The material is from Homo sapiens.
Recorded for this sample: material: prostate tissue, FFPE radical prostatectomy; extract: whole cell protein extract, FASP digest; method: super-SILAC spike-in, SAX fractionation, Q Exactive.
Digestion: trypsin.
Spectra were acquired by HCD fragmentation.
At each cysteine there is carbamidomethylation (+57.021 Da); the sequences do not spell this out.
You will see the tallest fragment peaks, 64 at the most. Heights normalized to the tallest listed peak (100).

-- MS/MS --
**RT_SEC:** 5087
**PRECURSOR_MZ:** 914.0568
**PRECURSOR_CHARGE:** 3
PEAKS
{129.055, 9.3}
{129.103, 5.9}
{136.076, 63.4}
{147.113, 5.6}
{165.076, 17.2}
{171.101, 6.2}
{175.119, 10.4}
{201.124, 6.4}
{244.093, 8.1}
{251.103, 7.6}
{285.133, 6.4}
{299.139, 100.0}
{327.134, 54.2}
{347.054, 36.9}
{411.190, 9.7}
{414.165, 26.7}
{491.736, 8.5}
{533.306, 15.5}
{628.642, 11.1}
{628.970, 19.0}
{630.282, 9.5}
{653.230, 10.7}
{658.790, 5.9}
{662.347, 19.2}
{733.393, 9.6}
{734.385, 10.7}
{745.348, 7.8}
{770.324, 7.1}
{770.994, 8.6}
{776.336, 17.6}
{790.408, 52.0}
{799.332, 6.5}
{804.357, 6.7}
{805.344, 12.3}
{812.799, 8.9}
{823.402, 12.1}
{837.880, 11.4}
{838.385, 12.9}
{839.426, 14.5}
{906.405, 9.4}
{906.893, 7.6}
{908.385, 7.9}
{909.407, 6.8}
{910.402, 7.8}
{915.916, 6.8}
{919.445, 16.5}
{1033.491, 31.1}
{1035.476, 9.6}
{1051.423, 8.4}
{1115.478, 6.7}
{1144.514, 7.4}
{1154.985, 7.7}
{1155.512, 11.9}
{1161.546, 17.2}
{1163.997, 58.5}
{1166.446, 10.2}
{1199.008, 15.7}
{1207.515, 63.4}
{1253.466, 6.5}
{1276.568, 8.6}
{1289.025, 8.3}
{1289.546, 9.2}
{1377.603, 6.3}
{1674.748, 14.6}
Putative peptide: YYSPCEEHPAETN[+0.9840]QNEGAESGTIR [high]
Modifications: deamidation on N13
Chemical formula: C113H166N32O46S
Theoretical neutral mass: 2739.1355 Da
From protein: Rho guanine nucleotide exchange factor 35 (ARHGEF35, A5YM69)
Precursor neutral mass: 2739.149 Da
Order not shown by the fragments: C5-E7, P9-E11, S20-I23
Annotation:
mz,ion
136.076,imm Y
175.119,y1
244.093,internal N[+0.9840]Q
251.103,internal YS
299.139,a2
327.134,b2
414.165,b3
533.306,y5
630.282,y12-NH3 2+
653.230,b5-H2O
662.347,y6
733.393,y7
776.336,y21 3+
790.408,y8
805.344,y22 3+
837.880,y16 2+
838.385,y16 2+ iso1
906.405,y17 2+
908.385,prec-NH3 3+
919.445,y9
1033.491,y10
1115.478,y20 2+
1144.514,y11-NH3
1154.985,y21-H2O 2+
1161.546,y11
1163.997,y21 2+
1199.008,y22-NH3 2+
1207.515,y22 2+
1276.568,y12
1289.025,y23 2+
1377.603,y13
1674.748,y16